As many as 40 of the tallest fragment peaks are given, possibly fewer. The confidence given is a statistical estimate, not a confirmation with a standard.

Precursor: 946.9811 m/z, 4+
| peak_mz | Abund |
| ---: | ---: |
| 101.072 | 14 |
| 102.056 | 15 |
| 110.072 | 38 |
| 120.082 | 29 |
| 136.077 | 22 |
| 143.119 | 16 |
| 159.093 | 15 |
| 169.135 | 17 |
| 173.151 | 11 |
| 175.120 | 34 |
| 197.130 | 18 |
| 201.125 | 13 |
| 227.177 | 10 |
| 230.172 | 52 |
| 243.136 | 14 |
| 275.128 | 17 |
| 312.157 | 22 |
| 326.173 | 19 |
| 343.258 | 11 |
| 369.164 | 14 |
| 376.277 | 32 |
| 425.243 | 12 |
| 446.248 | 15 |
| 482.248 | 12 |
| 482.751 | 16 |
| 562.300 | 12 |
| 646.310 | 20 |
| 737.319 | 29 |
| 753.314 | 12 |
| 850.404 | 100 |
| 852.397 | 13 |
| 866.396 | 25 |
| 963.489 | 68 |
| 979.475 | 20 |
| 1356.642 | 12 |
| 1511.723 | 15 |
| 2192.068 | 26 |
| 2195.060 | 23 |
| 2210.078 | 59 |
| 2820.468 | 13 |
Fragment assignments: none
Rank 1: no confident match
Precursor neutral mass: 3783.895 Da

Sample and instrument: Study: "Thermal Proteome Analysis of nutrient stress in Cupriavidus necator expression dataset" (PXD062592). Species sampled: Cupriavidus necator H16. Experimental condition: strain: H16; material: cells. The digesting enzyme was trypsin. Which instrument? Q Exactive. Peaks come from MaxQuant's processed lists, in which most multiply charged fragments are given as 1+.